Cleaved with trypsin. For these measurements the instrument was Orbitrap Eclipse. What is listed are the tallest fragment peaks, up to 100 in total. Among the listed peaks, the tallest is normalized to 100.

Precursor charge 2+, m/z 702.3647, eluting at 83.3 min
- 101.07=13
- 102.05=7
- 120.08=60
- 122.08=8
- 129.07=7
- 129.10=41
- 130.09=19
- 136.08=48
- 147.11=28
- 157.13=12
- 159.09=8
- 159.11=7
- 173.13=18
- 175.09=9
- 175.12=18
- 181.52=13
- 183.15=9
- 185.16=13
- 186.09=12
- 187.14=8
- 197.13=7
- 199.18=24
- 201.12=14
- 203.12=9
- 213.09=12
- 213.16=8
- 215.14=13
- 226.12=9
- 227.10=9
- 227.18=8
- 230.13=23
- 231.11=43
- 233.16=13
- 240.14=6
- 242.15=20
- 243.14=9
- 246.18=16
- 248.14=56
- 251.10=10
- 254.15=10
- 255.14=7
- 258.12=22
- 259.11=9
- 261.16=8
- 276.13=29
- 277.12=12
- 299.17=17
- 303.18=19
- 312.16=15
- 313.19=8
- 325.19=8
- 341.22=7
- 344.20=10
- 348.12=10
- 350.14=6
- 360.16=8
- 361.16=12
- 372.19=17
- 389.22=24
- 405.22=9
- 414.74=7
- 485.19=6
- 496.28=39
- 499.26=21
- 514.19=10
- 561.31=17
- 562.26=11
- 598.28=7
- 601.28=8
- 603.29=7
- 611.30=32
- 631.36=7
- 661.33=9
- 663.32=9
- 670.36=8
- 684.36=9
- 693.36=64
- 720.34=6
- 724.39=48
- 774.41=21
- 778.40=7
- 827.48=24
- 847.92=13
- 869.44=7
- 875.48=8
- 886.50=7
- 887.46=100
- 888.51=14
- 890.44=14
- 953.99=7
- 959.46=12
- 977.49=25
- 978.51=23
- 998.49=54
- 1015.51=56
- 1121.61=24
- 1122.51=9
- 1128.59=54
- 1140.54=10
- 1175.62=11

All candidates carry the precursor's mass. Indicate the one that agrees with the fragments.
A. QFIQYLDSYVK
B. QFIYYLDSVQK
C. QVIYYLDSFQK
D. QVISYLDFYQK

Option A, QFIQYLDSYVK.

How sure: confident
Matched peaks: 101.07 [a1]; 120.08 [imm. F]; 129.10 [y1-H2O]; 130.09 [y1-NH3]; 136.08 [imm. Y]; 147.11 [y1]; 233.16 [int(FI-CO)]; 242.15 [int(IQ)]; 246.18 [y2]; 248.14 [a2]; 251.10 [int(SY)]; 258.12 [b2-H2O]; 259.11 [b2-NH3]; 261.16 [int(FI)]; 276.13 [b2]; 372.19 [b3-NH3]; 389.22 [b3]; 405.22 [int(IQY)]; 496.28 [y4]; 499.26 [b4-H2O]; 611.30 [y5]; 663.32 [b5-NH3]; 693.36 [parent-H2O^2]; 724.39 [y6]; 869.44 [y7-H2O]; 890.44 [b7-H2O]; 998.49 [y8-NH3]; 1015.51 [y8]; 1128.59 [y9]; 1140.54 [b9-H2O]
Probably mixed in: QGLLC[+57.0215]GADGLPHLIVSGDQR [z=3] - 175.12 [y1]; 186.09 [b2]; 299.17 [b3]; 303.18 [y2]; 562.26 [y5]; 774.41 [y7]; 1121.61 [y10]